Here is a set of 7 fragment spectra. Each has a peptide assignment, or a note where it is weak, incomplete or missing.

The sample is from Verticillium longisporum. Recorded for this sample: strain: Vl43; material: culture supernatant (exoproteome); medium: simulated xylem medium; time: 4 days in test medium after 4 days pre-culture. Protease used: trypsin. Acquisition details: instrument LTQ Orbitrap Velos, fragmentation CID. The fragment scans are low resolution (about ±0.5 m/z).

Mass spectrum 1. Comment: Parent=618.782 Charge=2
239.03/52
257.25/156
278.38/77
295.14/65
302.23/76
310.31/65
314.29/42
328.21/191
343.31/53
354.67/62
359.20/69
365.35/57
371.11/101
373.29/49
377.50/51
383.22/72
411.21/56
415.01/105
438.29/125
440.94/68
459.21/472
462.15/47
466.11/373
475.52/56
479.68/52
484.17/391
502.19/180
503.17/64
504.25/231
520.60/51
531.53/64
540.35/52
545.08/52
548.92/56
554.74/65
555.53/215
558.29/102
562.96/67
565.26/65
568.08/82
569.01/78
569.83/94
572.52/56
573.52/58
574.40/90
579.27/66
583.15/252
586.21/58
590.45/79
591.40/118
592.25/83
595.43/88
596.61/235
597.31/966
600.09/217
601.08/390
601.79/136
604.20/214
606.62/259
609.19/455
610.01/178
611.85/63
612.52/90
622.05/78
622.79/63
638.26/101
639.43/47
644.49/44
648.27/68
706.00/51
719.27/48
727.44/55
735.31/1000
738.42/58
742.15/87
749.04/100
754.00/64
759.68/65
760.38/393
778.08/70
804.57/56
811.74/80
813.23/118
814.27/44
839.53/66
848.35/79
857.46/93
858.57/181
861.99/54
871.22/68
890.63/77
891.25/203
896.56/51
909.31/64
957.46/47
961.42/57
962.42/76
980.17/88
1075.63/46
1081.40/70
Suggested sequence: EGDSLIYMATH
P(correct): 99%
Also possible: none
Modifications: none
Explained intensity: 33%
Neutral mass: 1235.549 Da
Ion assignments:
* 257.25 = y2 +TH
* 328.21 = y3 +A
* 459.21 = y4 +M
* 735.31 = y6 +IY
* 848.35 = y7 +L
* 302.23 = b3 +EGD
* 502.19 = b5 +SL
* 371.11 = b4-H2O
* 484.17 = b5-H2O
* 597.31 = b6-H2O
* 760.38 = b7-H2O
* 962.42 = b9-H2O
* 503.17 = b5 isotope

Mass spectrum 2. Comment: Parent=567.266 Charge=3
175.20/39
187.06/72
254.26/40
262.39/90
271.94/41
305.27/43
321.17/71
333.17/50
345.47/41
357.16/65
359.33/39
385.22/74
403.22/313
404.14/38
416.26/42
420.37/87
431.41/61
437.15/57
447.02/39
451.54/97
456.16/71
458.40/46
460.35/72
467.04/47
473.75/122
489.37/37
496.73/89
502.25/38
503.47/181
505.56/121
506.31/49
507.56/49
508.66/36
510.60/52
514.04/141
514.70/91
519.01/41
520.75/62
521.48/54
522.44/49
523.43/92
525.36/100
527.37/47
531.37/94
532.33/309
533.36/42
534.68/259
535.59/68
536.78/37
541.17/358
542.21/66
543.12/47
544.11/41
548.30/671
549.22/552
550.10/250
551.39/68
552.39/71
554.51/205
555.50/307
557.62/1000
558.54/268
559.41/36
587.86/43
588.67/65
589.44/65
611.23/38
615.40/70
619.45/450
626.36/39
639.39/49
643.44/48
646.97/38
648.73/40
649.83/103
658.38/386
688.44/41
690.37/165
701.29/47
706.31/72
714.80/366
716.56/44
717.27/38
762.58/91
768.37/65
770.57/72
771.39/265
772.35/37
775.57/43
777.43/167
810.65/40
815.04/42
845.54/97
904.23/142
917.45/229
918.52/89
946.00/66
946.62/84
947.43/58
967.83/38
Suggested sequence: ASLIGHSDN[Deamidated]NAAQDTGK
P(correct): 50%
Also possible: ASLIGHSDNN[Deamidated]AAQDTGK, probability 45%
Same sequence; the site is what is uncertain.
Neutral mass: 1698.776 Da
Ion assignments, taking the likeliest candidate:
* 305.27 = y3 +TGK
* 548.30 = y5 +QD
* 619.45 = y6 +A
* 690.37 = y7 +A
* 658.38 = y13++
* 714.80 = y14++ +I
* 771.39 = y15++ +L
* 514.70 = y15+++
* 385.22 = b4
* 505.56 = b10++
* 541.17 = b11++ +A
* 777.43 = b16++
* 762.58 = y15-H2O++
* 496.73 = b10-H2O++
* 532.33 = b11-H2O++
* 420.37 = y4 or y12+++

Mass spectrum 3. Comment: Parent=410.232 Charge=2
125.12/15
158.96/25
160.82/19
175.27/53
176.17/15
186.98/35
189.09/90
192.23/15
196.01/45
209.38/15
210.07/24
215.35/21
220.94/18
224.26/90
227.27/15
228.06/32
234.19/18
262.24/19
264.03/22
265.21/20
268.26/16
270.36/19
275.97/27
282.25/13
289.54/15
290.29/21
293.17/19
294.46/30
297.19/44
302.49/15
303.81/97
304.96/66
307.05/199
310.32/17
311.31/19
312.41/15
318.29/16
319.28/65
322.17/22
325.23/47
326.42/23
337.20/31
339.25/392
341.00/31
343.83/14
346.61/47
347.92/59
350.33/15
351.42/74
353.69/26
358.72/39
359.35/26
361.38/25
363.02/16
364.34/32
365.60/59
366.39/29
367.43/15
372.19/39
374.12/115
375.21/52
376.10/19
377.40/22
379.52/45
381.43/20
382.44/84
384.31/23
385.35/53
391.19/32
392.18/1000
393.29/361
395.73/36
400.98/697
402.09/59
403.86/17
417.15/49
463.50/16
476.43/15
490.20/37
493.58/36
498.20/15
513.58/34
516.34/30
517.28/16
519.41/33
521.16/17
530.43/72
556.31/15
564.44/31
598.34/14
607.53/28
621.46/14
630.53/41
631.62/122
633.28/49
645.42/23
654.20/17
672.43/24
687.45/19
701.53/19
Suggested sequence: TSTLIQ[Deamidated]R
P(correct): 98%
Also possible: none
Modifications: deamidation on Q6
Explained intensity: 21%
Neutral mass: 818.449 Da
Ion assignments:
* 175.27 = y1 +R
* 417.15 = y3 +IQ[Deamidated]
* 530.43 = y4 +L
* 631.62 = y5 +T
* 189.09 = b2 +TS
* 290.29 = b3 +T
* 516.34 = b5 +LI
* 645.42 = b6 +Q[Deamidated]
* 385.35 = b4-H2O
* 400.98 = p-H2O++

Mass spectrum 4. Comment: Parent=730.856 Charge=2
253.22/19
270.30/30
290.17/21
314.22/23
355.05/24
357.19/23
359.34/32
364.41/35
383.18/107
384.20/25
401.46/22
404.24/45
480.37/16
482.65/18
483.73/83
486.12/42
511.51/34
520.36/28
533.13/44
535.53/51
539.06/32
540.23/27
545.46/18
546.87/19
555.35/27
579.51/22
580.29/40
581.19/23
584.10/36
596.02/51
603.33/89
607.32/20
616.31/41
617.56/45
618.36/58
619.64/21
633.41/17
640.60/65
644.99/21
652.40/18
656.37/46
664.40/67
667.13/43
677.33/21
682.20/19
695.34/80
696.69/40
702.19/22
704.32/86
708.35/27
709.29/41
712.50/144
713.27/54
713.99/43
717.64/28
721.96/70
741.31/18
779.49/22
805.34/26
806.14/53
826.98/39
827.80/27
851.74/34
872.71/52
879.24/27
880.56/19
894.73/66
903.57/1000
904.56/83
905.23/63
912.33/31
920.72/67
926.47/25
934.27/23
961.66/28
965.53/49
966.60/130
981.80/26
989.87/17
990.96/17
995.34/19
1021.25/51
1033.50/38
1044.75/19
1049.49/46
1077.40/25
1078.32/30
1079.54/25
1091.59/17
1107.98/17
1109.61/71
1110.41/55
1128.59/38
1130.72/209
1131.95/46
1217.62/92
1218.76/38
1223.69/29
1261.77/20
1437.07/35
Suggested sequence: NQ[Deamidated]SPINLASSDWK
P(correct): 60%
Also possible: N[Deamidated]QSPINLASSDWK, probability 35%
Same sequence; the site is what is uncertain.
Neutral mass: 1459.697 Da
Ion assignments, taking the likeliest candidate:
* 535.53 = y4
* 1130.72 = y10
* 1217.62 = y11 +S
* 926.47 = b9
* 1128.59 = b11 +SD
* 903.57 = y8-NH3
* 314.22 = b3-NH3
* 904.56 = y8-NH3 isotope
* 1218.76 = y11 isotope

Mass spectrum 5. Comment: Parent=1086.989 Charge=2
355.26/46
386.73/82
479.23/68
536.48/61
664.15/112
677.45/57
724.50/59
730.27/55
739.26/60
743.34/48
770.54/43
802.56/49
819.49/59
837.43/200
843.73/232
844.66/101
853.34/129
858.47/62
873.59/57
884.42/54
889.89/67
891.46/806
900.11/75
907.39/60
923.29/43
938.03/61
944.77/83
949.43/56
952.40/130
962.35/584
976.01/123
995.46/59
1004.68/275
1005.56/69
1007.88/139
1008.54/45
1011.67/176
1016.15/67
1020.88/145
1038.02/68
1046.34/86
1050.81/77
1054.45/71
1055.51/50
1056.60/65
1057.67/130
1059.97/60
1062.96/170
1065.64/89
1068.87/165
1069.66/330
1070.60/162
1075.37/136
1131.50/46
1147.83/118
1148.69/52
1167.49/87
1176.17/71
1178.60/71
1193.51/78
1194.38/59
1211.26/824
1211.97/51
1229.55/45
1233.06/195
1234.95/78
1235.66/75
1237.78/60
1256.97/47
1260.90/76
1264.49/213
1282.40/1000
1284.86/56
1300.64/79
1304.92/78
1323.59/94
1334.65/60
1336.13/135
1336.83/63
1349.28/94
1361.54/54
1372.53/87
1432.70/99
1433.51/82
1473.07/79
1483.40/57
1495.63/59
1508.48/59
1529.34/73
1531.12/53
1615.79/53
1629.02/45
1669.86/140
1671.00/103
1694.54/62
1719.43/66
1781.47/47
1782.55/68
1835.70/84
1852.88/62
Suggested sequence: EQFVWFTSWAPEWSATSN
P(correct): 99%
Also possible: none
Modifications: none
Explained intensity: 39%
Neutral mass: 2171.963 Da
Ion assignments:
* 479.23 = y5
* 891.46 = y8 +PEW
* 962.35 = y9 +A
* 1235.66 = y11 +SW
* 1669.86 = y14 +WFT
* 837.43 = b6
* 1211.26 = b9 +TSW
* 1282.40 = b10 +A
* 1508.48 = b12 +PE
* 1694.54 = b13 +W
* 1852.88 = b15 +SA
* 1131.50 = y10-NH3
* 819.49 = b6-H2O
* 1008.54 = b8-NH3
* 1193.51 = b9-H2O
* 1264.49 = b10-H2O
* 1361.54 = b11-H2O
* 1835.70 = b15-NH3
* 1671.00 = y14 isotope

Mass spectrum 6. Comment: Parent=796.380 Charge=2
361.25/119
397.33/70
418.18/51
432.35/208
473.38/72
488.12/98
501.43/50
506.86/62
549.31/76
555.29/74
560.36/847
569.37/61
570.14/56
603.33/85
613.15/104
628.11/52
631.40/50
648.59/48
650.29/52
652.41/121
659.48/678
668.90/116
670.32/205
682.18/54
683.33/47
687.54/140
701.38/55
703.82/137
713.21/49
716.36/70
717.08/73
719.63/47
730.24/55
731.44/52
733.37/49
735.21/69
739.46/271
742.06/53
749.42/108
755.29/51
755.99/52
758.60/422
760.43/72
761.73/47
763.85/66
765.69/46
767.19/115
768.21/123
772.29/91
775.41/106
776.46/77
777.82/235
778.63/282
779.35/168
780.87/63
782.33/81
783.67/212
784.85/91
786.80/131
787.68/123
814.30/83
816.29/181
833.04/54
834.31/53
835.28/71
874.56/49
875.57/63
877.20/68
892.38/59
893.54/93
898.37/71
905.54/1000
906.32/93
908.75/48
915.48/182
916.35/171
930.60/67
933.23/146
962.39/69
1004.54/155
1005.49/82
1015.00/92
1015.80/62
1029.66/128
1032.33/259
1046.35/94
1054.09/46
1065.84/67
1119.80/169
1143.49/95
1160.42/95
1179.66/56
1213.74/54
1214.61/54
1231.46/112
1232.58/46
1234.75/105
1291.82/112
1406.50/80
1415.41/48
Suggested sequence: NAN[Deamidated]GDDVFVVQAWR
P(correct): 95%
Also possible: none
Modifications: deamidation on N3
Explained intensity: 44%
Neutral mass: 1590.745 Da
Ion assignments:
* 361.25 = y2 +WR
* 432.35 = y3 +A
* 560.36 = y4 +Q
* 659.48 = y5 +V
* 758.60 = y6 +V
* 905.54 = y7 +F
* 1004.54 = y8 +V
* 1119.80 = y9 +D
* 1234.75 = y10 +D
* 1291.82 = y11 +G
* 739.46 = y13++ +AN[Deamidated]
* 473.38 = b5
* 834.31 = b8 +DVF
* 1160.42 = b11 +VVQ
* 1231.46 = b12 +A
* 670.32 = b7-NH3
* 816.29 = b8-H2O
* 915.48 = b9-H2O
* 1143.49 = b11-NH3
* 1213.74 = b12-H2O
* 1005.49 = y8 isotope
* 1232.58 = b12 isotope

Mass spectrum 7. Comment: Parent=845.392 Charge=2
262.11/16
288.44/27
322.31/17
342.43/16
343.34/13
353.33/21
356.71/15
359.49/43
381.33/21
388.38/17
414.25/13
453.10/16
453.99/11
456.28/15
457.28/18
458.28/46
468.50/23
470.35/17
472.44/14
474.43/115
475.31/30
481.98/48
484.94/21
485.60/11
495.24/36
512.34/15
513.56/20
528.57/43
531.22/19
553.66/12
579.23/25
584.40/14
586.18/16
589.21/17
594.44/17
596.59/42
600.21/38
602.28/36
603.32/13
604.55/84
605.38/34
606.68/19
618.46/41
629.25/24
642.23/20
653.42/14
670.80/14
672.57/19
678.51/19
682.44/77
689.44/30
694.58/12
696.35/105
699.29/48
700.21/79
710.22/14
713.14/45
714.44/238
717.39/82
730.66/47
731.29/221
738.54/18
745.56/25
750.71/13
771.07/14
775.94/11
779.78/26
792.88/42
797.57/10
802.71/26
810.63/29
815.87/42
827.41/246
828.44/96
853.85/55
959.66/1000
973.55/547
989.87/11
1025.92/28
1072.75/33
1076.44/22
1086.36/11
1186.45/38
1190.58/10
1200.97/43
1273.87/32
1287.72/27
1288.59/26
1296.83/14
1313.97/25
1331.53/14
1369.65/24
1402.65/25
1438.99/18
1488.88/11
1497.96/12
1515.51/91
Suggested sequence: GESESNIPE[Methyl]DC[Carbamidomethyl]VAIR
P(correct): 65%
Also possible: GESESNIPED[Methyl]C[Carbamidomethyl]VAIR, probability 10%
Same sequence; the site is what is uncertain.
Neutral mass: 1688.769 Da
Ion assignments, taking the likeliest candidate:
* 288.44 = y2 +IR
* 359.49 = y3 +A
* 458.28 = y4 +V
* 618.46 = y5 +C[Carbamidomethyl]
* 973.55 = y8 +PE[Methyl]D
* 1287.72 = y11 +SNI
* 604.55 = b6
* 717.39 = b7 +I
* 1402.65 = b13
* 1515.51 = b14 +I
* 699.29 = b7-H2O
* 689.44 = a7
* 605.38 = b6 isotope
* 1288.59 = y11 isotope